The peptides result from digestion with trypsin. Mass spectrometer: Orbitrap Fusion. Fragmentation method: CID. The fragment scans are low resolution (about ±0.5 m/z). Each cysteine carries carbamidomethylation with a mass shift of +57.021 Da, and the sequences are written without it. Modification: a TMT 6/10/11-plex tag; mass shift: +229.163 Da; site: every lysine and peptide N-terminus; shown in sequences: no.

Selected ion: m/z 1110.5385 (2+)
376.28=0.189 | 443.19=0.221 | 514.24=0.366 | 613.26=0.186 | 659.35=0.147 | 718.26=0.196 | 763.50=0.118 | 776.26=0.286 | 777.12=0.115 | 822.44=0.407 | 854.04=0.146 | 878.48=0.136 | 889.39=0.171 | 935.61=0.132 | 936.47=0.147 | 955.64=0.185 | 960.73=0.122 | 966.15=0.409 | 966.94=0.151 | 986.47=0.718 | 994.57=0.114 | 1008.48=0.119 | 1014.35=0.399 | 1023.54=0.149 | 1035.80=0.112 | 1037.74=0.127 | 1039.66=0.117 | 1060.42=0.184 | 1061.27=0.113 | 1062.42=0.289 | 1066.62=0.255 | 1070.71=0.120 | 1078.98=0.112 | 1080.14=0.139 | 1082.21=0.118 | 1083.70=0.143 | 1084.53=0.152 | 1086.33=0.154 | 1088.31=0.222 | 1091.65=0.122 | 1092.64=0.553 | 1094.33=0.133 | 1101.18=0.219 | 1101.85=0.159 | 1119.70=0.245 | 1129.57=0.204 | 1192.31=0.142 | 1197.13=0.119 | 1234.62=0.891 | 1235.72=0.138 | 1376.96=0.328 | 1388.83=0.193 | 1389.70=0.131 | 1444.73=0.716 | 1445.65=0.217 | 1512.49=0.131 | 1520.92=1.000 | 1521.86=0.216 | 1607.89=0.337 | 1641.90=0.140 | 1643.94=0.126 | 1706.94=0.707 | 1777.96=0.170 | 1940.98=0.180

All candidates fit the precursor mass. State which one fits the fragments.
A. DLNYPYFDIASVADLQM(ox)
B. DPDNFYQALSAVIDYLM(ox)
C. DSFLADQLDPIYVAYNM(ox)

Which one? C, DSFLADQLDPIYVAYNM(ox).

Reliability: 99%
Marked peaks:
y3 443.19
y4 514.24
y5 613.26
y6 776.26
y7 889.39
y8 986.47
y14 1641.90
b5 763.50
b6 878.48
b8 1119.70
b9 1234.62
b11 1444.73
b12 1607.89
b13 1706.94
b14 1777.96
b15 1940.98
y9-NH3 1084.53
a8 1091.65
parent-H2O(2+) 1101.85
y6 M+1 777.12
b9 M+1 1235.72
b11 M+1 1445.65